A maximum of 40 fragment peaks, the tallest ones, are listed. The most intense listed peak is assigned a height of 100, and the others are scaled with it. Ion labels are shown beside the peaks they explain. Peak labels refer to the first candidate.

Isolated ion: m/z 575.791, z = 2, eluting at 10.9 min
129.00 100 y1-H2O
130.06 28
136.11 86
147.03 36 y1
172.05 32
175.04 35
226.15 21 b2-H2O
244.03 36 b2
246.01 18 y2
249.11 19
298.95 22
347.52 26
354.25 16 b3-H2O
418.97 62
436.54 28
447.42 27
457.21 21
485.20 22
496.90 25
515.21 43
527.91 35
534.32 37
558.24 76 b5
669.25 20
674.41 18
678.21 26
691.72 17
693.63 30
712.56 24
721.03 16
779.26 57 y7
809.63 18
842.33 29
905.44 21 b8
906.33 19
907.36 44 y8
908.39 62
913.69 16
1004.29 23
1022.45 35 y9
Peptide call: KDQDAFEAVK 99%
Molecular formula: C50H79N13O18; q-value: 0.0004; From protein: Structural maintenance of chromosomes protein 2 (Smc2, Q8CG48); Protein positions: 446-455; Protein's organism: Mus musculus; Neutral mass: 1149.567 Da; Residues the ladder does not order: D4-A5, F6-A8

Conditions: The proteins underwent trypsin digestion. The mass spectrometer used was Orbitrap Fusion, with HCD as the fragmentation method. Fragment tolerance: 0.5 m/z.